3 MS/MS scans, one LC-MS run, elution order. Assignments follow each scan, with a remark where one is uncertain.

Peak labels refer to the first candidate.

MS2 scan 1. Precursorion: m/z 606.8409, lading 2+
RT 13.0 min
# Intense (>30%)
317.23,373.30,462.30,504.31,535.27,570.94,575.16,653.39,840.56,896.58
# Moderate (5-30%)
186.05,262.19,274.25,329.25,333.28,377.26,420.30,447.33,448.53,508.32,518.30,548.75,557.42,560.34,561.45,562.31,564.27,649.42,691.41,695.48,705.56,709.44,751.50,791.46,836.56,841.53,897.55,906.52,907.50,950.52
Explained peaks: -
Possible sequences: no confident match

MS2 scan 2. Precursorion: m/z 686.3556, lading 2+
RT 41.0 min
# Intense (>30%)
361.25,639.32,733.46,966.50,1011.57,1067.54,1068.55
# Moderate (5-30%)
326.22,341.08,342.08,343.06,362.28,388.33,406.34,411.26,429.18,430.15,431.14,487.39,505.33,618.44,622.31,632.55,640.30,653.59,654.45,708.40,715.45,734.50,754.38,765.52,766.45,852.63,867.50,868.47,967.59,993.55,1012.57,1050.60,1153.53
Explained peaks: -
Possible sequences: unassigned

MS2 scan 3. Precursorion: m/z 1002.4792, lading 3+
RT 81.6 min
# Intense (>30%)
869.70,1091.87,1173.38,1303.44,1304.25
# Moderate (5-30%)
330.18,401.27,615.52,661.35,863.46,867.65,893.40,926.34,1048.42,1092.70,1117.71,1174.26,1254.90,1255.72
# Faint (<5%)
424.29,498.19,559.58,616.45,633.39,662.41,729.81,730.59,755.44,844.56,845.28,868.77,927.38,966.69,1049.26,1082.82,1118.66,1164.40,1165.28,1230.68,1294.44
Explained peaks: -
Possible sequences: unassigned

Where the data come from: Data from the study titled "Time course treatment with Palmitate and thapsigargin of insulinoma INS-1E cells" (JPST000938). Species: Rattus rattus. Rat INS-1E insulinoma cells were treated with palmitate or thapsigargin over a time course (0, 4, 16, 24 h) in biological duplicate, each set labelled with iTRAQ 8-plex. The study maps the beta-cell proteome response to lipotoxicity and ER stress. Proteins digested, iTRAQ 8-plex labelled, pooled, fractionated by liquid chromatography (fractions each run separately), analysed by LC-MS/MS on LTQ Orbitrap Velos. Protein cleavage by trypsin. MS2 spectra: CID, acquired on LTQ Orbitrap Velos. Fragment m/z values are accurate only to about 0.5.